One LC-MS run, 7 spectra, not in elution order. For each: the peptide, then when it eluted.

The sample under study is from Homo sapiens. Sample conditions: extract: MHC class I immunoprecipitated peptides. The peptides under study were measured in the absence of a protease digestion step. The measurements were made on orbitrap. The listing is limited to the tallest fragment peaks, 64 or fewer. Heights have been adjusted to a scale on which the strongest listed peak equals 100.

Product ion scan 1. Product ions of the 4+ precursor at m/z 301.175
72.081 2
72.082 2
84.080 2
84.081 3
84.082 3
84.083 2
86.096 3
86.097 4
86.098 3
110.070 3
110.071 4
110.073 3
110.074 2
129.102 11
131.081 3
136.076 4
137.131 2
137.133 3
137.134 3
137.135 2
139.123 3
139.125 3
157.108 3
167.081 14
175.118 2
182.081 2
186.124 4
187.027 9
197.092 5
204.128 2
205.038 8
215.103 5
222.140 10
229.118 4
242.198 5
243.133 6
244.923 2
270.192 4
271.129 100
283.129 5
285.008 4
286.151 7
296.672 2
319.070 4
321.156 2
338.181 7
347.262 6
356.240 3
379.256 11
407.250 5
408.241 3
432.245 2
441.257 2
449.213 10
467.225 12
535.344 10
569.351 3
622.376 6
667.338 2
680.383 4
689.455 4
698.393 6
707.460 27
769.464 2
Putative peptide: RIHKSIERY (prob. 99%)
Peak identities:
y1 182.08
y2 338.18
y3 467.23
y5 667.34
b2 270.19
b3 407.25
b3++ 204.13
b4 535.34
b5 622.38
y2-NH3 321.16
y3-H2O 449.21
a2 242.20
a3 379.26
precursor-H2O++++ 296.67
immonium K-NH3 84.08
immonium L/I 86.10
immonium H 110.07
immonium Y 136.08
RT: 20.5 min

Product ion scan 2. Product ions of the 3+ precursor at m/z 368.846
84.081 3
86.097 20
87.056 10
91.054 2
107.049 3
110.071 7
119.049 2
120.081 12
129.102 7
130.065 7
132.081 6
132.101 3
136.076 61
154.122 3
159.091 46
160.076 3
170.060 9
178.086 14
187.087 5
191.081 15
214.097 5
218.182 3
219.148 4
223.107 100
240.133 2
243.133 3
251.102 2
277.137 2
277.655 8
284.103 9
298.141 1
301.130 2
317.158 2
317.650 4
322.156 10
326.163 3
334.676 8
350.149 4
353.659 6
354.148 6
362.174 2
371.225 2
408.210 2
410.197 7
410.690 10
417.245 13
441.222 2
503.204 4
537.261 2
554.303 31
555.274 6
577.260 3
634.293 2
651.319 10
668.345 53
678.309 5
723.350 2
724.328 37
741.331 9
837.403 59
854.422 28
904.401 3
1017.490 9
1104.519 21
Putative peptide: SYWNHREL (prob. 99%)
Peak identities:
y1 132.10
y3 417.25
y4 554.30
y4++ 277.66
y5 668.35
y5++ 334.68
y6 854.42
y7 1017.49
b2 251.10
y2-H2O 243.13
y5-NH3 651.32
y5-NH3++ 326.16
y6-NH3 837.40
a2 223.11
precursor 1104.52
internal WN 301.13
internal YW-CO 322.16
internal YW 350.15
internal NHR 408.21
immonium L/I 86.10
immonium N 87.06
immonium H 110.07
immonium Y 136.08
immonium W 159.09
RT: 48.3 min

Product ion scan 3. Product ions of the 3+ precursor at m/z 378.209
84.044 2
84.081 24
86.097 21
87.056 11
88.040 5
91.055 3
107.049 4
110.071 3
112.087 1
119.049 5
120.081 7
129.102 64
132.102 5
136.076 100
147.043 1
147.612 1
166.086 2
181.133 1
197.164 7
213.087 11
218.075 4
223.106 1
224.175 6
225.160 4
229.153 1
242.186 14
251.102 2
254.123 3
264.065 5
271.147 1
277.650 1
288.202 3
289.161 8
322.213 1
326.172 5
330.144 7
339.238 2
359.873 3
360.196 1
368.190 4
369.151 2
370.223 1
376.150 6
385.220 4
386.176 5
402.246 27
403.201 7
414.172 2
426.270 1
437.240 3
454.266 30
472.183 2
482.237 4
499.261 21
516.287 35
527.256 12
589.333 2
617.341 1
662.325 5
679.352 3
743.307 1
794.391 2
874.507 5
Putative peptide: KLPDYNNRL (prob. 99%)
Peak identities:
y1 132.10
y2 288.20
y3 402.25
y4 516.29
y5 679.35
b2 242.19
b3 339.24
b4 454.27
y3-NH3 385.22
y4-NH3 499.26
y5-NH3 662.33
b2-H2O 224.18
b2-NH3 225.16
b3-NH3 322.21
b4-NH3 437.24
a4 426.27
internal PD 213.09
internal LPD 326.17
internal PDY 376.15
immonium K-NH3 84.08
immonium L/I 86.10
immonium N 87.06
immonium D 88.04
immonium R-NH3 112.09
immonium Y 136.08
RT: 49.5 min

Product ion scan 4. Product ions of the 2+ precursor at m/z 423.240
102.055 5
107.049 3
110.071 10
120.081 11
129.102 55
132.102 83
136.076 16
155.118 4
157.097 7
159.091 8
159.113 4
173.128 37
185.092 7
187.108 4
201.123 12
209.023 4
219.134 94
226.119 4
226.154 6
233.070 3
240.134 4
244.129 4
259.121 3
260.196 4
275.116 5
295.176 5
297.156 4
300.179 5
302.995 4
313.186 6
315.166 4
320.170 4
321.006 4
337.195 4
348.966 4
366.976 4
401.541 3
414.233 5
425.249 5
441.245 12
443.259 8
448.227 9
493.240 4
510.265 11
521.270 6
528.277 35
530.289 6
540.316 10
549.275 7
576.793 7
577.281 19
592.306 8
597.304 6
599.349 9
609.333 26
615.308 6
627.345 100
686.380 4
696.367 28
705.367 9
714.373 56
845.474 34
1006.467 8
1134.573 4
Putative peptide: SPKGASVSI (prob. 99%)
Peak identities:
y1 132.10
y2 219.13
b2 185.09
b3 313.19
b5 441.25
b6 528.28
b7 627.35
b8 714.37
y2-H2O 201.12
b3-H2O 295.18
b6-H2O 510.27
b7-H2O 609.33
b8-H2O 696.37
a2 157.10
a7 599.35
a8 686.38
precursor-H2O++ 414.23
precursor 845.47
internal SV-CO 159.11
internal SV 187.11
internal PK 226.15
internal GASV 315.17
internal PKGASV 540.32
RT: 44.1 min

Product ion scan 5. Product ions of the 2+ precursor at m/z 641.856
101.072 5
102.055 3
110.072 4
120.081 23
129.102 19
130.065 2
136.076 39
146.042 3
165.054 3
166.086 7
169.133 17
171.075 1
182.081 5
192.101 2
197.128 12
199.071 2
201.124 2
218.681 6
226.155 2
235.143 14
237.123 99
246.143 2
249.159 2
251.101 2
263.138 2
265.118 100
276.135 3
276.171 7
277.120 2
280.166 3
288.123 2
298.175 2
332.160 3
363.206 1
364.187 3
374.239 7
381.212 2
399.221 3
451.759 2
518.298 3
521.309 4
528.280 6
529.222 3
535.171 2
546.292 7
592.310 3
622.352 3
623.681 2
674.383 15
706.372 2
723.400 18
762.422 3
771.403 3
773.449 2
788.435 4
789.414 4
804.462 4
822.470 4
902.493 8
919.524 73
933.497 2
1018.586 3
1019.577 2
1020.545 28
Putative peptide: TYVPVTTFKNL (prob. 99%)
Peak identities:
y2 246.14
y3 374.24
y4 521.31
y5 622.35
y6 723.40
y7 822.47
y8 919.52
y9 1018.59
b2 265.12
b3 364.19
y6-NH3 706.37
y7-H2O 804.46
y8-NH3 902.49
y8-NH3++ 451.76
b9-NH3 1020.55
a2 237.12
internal VP-CO 169.13
internal VP 197.13
internal VT 201.12
internal YV-CO 235.14
internal YV 263.14
internal FK 276.17
internal PVT-H2O 280.17
internal PVT 298.18
internal PVTT 399.22
internal PVTTF 546.29
internal PVTTFK 674.38
immonium F 120.08
immonium Y 136.08
RT: 82.9 min

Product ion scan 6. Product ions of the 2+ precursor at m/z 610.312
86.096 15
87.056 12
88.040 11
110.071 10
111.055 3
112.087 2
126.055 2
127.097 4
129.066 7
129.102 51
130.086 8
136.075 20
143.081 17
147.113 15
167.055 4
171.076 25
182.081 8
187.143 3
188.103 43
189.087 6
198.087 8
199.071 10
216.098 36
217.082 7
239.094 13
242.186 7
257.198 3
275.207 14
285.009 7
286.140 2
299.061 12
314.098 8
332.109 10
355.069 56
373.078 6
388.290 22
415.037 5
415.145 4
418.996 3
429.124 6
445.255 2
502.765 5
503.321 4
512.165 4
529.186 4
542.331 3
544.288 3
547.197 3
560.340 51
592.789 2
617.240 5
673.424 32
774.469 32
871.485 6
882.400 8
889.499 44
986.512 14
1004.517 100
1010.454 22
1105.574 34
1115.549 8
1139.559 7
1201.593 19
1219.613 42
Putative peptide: NTDDTIGDLKK (prob. 99%)
Peak identities:
y1 147.11
y2 275.21
y3 388.29
y4 503.32
y5 560.34
y6 673.42
y7 774.47
y8 889.50
y8++ 445.26
y9 1004.52
y9++ 502.77
y10 1105.57
b2 216.10
b5 547.20
y1-H2O 129.10
y1-NH3 130.09
y2-H2O 257.20
y5-H2O 542.33
y8-H2O 871.49
y9-H2O 986.51
y10-H2O++ 544.29
b2-H2O 198.09
b2-NH3 199.07
b3-NH3 314.10
b4-NH3 429.12
b5-H2O 529.19
a1 87.06
a2 188.10
precursor 1219.61
internal TD-CO 189.09
internal TD 217.08
internal LK 242.19
internal IGD 286.14
internal TDD 332.11
immonium L/I 86.10
immonium D 88.04
RT: 39.3 min

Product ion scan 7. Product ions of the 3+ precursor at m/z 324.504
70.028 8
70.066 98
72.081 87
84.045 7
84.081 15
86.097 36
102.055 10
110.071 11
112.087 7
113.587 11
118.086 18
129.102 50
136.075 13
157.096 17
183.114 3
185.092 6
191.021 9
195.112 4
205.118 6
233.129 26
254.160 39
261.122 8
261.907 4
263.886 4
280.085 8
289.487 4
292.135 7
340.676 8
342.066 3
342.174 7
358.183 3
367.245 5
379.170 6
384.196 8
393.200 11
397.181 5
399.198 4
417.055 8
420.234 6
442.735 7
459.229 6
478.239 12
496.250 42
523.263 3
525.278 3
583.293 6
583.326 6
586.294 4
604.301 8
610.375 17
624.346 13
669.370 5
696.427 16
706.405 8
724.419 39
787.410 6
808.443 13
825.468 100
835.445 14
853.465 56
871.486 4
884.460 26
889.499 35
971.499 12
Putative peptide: SPYKPGHSV (prob. 99%)
Peak identities:
y1 118.09
y2 205.12
y3 342.17
y4 399.20
y5 496.25
y6 624.35
y7 787.41
y8 884.46
y8++ 442.74
b2 185.09
b7++ 384.20
y5-H2O 478.24
b4-NH3 459.23
a2 157.10
precursor 971.50
internal PGHS 379.17
internal KPGH 420.23
immonium P 70.07
immonium V 72.08
immonium K-NH3 84.08
immonium H 110.07
immonium Y 136.08
RT: 25.7 min